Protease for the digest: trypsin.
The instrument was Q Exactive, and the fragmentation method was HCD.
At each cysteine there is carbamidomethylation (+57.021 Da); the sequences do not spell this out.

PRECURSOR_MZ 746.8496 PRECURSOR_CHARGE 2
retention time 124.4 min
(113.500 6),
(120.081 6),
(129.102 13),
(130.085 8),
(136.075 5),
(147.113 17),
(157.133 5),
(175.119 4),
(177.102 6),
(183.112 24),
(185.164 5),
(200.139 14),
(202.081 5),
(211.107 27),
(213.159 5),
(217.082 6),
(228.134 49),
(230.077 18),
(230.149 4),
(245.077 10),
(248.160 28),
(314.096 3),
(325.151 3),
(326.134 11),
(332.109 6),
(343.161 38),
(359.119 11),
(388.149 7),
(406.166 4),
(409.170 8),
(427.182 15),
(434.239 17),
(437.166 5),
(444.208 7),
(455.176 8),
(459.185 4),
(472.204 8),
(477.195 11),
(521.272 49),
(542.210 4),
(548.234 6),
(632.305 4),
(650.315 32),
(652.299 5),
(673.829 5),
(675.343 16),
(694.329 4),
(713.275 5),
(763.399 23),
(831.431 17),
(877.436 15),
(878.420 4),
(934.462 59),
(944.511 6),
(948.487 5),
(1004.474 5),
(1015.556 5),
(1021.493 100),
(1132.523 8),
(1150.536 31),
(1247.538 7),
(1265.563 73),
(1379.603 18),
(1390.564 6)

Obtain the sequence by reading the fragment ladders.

The precursor ion at m/z 746.8496 carries charge 2+, so its neutral mass is 1491.685 Da.

y series, C-terminal residue first, counted from water plus a proton (19.018):
y1 147.113: +128.095 = K
y2 248.160: +101.047 = T
y3 434.239: +186.079 = W
y4 521.272: +87.033 = S
y5 650.315: +129.043 = E
y6 763.399: +113.084 = L/I
y7 877.436: +114.037 = N
y8 934.462: +57.026 = G
y9 1021.493: +87.031 = S
y10 1150.536: +129.043 = E
y11 1265.563: +115.027 = D
y12 1379.603: +114.040 = N
Final y -> MH+: 113.09 = L/I

b series, read from the N-terminus, beginning at a proton (1.007):
b2 228.134: +227.127 = possibly A + R, or L/I + N, or Q + V
b3 343.161: +115.027 = D
b4 472.204: +129.043 = E

With a calculated mass of 1491.684 Da, LNDESGNLESWTK is the matched peptide. Note that the steps do not separate L from I.

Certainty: 0.99
Peak identities:
  1021.493 y9
  1265.563 y11
  934.462 y8
  521.272 y4
  228.134 b2
  343.161 b3
  650.315 y5
  1150.536 y10
  248.160 y2
  211.107 b2-17
  763.399 y6
  230.077 internal ND
  1379.603 y12
  434.239 y3
  147.113 y1
  877.436 y7
  200.139 a2
  129.102 y1-18
  326.134 b3-17
  359.119 internal NDE
  245.077 internal DE
  472.204 b4
  1132.523 y10-18
  130.085 y1-17
  455.176 b4-17
  444.208 a4
  388.149 internal ESGN
  217.082 internal ES
  332.109 internal DES
  1004.474 y9-17
  713.275 b7-17
  202.081 internal ND-28
  230.149 y2-18
  542.210 b5-17
  632.305 y5-18
  325.151 b3-18
  314.096 internal DES-18